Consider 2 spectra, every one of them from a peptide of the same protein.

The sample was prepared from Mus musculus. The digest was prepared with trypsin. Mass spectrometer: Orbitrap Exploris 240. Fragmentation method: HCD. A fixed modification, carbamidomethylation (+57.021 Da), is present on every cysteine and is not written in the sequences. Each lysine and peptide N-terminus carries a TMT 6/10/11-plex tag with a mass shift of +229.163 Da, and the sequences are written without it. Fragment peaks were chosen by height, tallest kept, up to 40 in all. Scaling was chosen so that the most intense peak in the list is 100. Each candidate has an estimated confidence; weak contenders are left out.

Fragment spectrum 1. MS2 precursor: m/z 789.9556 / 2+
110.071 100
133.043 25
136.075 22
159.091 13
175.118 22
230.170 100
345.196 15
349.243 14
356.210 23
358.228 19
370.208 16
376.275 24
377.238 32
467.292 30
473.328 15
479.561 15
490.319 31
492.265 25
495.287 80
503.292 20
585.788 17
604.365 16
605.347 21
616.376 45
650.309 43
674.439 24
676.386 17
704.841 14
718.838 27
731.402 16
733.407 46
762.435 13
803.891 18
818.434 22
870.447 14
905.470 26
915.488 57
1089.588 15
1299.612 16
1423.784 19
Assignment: FINWDAINK - 99%
Peak labels: {"230.170": "intact tag", "377.238": "b1", "490.319": "b2", "905.470": "b5", "376.275": "y1", "674.439": "y4", "604.365": "b3", "1089.588": "b7", "349.243": "a1", "159.091": "imm(W)"}

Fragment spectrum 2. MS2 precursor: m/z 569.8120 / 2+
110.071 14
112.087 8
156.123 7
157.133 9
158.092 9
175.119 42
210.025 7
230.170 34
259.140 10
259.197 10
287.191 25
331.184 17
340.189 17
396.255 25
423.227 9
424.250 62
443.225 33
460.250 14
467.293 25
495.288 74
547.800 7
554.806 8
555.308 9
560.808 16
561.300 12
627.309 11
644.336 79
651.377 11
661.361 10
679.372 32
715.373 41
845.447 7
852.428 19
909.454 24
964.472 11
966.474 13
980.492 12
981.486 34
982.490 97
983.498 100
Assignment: GHAPSPSTR - 99%
Peak labels: {"644.336": "y6", "495.288": "b3", "424.250": "b2", "175.119": "y1", "715.373": "y7", "230.170": "intact tag", "443.225": "y4-NH3", "679.372": "b5", "287.191": "b1", "396.255": "a2", "467.293": "a3", "852.428": "y8", "331.184": "b5-H2O 2+", "340.189": "b5 2+", "560.808": "precursor-H2O 2+", "110.071": "imm(H)", "460.250": "y4", "561.300": "precursor-NH3 2+", "651.377": "a5", "627.309": "y6-NH3", "661.361": "b5-H2O", "259.140": "y2-NH3", "259.197": "a1", "423.227": "b7-H2O 2+", "158.092": "y1-NH3", "112.087": "imm(R-NH3)", "845.447": "b7-H2O"}

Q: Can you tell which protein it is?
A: Dermokine (Dmkn, Q6P253).

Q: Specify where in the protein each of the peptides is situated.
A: FINWDAINK (396-404), GHAPSPSTR (405-413).

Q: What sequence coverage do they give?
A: The peptides include 18 of the 517 residues of the protein (3%).